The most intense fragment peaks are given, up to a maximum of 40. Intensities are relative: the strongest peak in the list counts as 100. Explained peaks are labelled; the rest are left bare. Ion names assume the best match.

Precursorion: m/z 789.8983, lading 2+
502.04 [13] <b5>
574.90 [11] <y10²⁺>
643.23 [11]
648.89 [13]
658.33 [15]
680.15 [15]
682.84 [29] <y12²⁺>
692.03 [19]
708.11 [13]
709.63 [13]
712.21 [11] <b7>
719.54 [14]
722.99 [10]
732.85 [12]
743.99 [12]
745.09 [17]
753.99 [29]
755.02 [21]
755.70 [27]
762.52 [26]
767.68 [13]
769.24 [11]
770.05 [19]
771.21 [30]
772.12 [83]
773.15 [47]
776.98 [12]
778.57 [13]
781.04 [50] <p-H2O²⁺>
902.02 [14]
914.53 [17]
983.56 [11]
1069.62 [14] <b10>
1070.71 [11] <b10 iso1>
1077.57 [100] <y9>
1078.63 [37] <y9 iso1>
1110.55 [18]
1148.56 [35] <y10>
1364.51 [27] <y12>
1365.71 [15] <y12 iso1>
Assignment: TLSEAPIEEVFTDK
Assignment confidence: 90%
Modified residues: none
Share of listed intensity explained: 39%
Bond coverage: 5 of 13
Order not shown by the fragments: T1-L2, S3-E4, P6-I7, E8-V10, F11-K14

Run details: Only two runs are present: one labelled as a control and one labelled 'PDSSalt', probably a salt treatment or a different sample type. The enzyme used for digestion was trypsin. Dissociation method: CID. Fragment tolerance: 0.5 m/z.